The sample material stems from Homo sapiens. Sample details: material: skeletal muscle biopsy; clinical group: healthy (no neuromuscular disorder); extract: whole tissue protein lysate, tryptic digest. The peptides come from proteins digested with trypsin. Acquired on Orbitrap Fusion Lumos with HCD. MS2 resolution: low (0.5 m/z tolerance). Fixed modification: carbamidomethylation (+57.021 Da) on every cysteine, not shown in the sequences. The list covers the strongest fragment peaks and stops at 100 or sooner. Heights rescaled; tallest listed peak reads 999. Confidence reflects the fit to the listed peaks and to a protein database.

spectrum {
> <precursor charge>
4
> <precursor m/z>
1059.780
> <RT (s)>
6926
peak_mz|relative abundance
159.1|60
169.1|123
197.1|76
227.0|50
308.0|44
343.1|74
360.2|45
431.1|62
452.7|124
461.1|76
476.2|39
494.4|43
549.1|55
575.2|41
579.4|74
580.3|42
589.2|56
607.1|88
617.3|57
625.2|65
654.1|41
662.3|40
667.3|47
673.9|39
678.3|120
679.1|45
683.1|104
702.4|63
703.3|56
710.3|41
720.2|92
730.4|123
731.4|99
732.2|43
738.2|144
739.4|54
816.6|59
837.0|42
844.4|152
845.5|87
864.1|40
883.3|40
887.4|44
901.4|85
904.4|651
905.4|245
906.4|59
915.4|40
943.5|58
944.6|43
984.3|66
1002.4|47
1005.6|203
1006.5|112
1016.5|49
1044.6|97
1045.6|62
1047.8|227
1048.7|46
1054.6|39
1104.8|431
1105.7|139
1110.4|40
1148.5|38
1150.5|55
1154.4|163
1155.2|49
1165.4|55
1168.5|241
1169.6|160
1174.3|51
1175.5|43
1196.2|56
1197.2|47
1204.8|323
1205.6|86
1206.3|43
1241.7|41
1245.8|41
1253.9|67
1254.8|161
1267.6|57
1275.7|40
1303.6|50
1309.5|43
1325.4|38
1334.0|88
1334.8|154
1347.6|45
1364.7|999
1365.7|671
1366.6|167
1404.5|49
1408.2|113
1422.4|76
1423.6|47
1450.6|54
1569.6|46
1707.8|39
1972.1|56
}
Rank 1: YGSWMIYTYSGLFCVTVNPYK[Trimethyl]WLPVYTPEVVAAYR - 85%
Bonds covered: 20 of 34 | From protein: Myosin-7 (MYH7, P12883) | Position in protein: 109-143 | Organism: Homo sapiens | Precursor neutral mass: 4235.091 Da | Order not fixed by the main ion series: Y1-S3, W4-M5, S10-G11, C14-V15, P19-L23, P28-E29, V31-R35
Assigned peaks: 579.4: y5, 678.3: y6, 904.4: y8, 452.7: y8^2, 1005.6: y9, 1168.5: y10, 1267.6: y11, 1364.7: y12, 683.1: y12^2, 1047.8: y17^2, 1104.8: y18^2, 1154.4: y19^2, 1204.8: y20^2, 1334.0: y22^2, 1408.2: y23^2, 308.0: b3, 625.2: b5, 738.2: b6, 901.4: b7, 1002.4: b8, 1165.4: b9, 1309.5: b11, 1569.6: b13, 887.4: y8-17, 1150.5: y10-18, 1347.6: y12-17, 476.2: b4-18, 607.1: b5-18, 720.2: b6-18, 883.3: b7-18, 984.3: b8-18, 1404.5: b12-18, 710.3: a6, 159.1: W immonium, 679.1: y6+i, 905.4: y8+i, 1006.5: y9+i, 1169.6: y10+i, 1365.7: y12+i